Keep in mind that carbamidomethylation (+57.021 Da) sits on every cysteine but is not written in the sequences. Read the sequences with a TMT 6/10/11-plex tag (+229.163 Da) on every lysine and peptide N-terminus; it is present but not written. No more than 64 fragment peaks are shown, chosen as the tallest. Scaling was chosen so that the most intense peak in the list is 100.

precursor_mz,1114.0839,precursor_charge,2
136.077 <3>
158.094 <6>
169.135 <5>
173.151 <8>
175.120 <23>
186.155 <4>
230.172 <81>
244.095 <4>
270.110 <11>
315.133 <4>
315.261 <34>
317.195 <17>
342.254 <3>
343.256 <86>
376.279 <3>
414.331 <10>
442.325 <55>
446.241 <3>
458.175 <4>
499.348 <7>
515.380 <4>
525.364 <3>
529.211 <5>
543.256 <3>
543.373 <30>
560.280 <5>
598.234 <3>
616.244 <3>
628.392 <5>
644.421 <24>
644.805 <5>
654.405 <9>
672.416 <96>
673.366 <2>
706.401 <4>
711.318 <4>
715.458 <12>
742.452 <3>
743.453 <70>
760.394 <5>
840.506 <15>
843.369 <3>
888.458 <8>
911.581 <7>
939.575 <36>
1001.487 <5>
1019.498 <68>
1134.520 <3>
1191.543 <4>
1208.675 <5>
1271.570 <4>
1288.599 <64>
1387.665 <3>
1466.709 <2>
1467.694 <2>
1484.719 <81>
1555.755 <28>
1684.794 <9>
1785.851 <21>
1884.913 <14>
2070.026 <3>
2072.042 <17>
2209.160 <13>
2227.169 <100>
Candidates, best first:
- LVTEAPVPGDMGASINEAAR (firm)
Modified residues: only the fixed ones
Precursor mass error: +0.7 ppm
Matched intensity: 92%
From protein: Universal stress protein (H16_A3519, Q0K5Z3)
Taxon: Cupriavidus necator
Order not fixed by the main ion series: G12-A13
Marked peaks:
y1: 175.12
y3: 317.20
y4: 446.24
y5: 560.28
y6: 673.37
y7: 760.39
y9: 888.46
y10: 1019.50
y11: 1134.52
y12: 1191.54
y13: 1288.60
y13++: 644.81
y14: 1387.67
y15: 1484.72
y16: 1555.76
y17: 1684.79
y18: 1785.85
y19: 1884.91
b1: 343.26
b2: 442.33
b3: 543.37
b4: 672.42
b5: 743.45
b6: 840.51
b7: 939.58
b10: 1208.68
y1-NH3: 158.09
y5-NH3: 543.26
y10-H2O: 1001.49
y13-NH3: 1271.57
y15-H2O: 1466.71
y15-NH3: 1467.69
b3-H2O: 525.36
b4-H2O: 654.41
a1: 315.26
a2: 414.33
a3: 515.38
a4: 644.42
a5: 715.46
a7: 911.58
precursor: 2227.17
internal NE: 244.10
internal PGD: 270.11
internal NEA: 315.13
internal PGDMG: 458.18
internal PGDMGA: 529.21
whole tag: 230.17

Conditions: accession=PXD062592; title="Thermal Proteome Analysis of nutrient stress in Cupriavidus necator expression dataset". The sample was taken from Cupriavidus necator H16. The sample: strain: H16; material: cells. Cleaved with trypsin. Data were collected on Q Exactive. These are deconvoluted peaks, so an ion of higher charge, the precursor included, can appear at its 1+ m/z.